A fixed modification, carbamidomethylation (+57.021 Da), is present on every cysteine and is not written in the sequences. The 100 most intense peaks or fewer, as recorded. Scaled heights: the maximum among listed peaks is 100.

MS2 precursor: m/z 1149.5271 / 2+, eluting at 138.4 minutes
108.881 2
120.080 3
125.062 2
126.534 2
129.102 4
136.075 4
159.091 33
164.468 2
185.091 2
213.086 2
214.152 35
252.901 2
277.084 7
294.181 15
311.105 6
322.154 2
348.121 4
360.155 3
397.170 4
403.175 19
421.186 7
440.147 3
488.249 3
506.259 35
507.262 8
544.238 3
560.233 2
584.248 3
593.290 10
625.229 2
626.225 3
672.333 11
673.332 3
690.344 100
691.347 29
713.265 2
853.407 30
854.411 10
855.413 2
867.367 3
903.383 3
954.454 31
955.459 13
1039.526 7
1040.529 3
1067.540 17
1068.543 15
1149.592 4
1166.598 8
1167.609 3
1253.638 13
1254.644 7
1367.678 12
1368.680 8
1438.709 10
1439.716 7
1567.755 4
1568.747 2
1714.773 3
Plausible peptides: {"FSWYM[Oxidation]EANSVITYPSPDFK": "99%"}
Mods: oxidation on M5
Molecular formula: C108H148N22O32S
Theoretical neutral mass: 2297.0351 Da
Precursor error: +2.0 ppm
Share of listed intensity explained: 87%
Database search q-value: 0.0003
Observed mass: 2297.040 Da
Fragment ions:
m/z 120.080: Imm-F
m/z 129.102: y(1)-18
m/z 136.075: Imm-Y
m/z 159.091: Imm-W
m/z 185.091: internal-PS
m/z 213.086: internal-PD
m/z 277.084: internal-M[Oxidation]E
m/z 294.181: y(2)
m/z 311.105: internal-YM[Oxidation]
m/z 348.121: internal-M[Oxidation]EA
m/z 360.155: internal-PDF
m/z 397.170: internal-PSPD
m/z 403.175: b(3)-18
m/z 421.186: b(3)
m/z 440.147: internal-YM[Oxidation]E
m/z 488.249: y(4)-18
m/z 506.259: y(4)
m/z 507.262: y(4) M+1
m/z 544.238: internal-PSPDF
m/z 584.248: b(4)
m/z 593.290: y(5)
m/z 626.225: internal-WYM[Oxidation]E
m/z 672.333: y(6)-18
m/z 673.332: y(6)-18 M+1
m/z 690.344: y(6)
m/z 691.347: y(6) M+1
m/z 853.407: y(7)
m/z 854.411: y(7) M+1
m/z 855.413: y(7) M+2
m/z 867.367: b(7)-64
m/z 954.454: y(8)
m/z 955.459: y(8) M+1
m/z 1067.540: y(9)
m/z 1068.543: y(9) M+1
m/z 1166.598: y(10)
m/z 1167.609: y(10) M+1
m/z 1253.638: y(11)
m/z 1254.644: y(11) M+1
m/z 1367.678: y(12)
m/z 1368.680: y(12) M+1
m/z 1438.709: y(13)
m/z 1439.716: y(13) M+1
m/z 1567.755: y(14)
m/z 1568.747: y(14) M+1

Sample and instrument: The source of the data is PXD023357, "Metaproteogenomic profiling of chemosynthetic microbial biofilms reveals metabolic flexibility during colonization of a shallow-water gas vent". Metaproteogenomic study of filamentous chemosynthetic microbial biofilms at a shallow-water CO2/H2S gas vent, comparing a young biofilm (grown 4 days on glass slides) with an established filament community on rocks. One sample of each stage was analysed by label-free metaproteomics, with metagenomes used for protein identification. Sample details: organism: microbial mat metagenome (Epsilon- and Gammaproteobacteria); material: filamentous microbial biofilm; setting: shallow-water marine gas vent, about 3 m depth; extract: total protein, Laemmli buffer and urea, in-gel trypsin digest; method: label-free nanoLC-MS/MS, C18, Q Exactive HF, data-dependent acquisition. Enzyme: trypsin.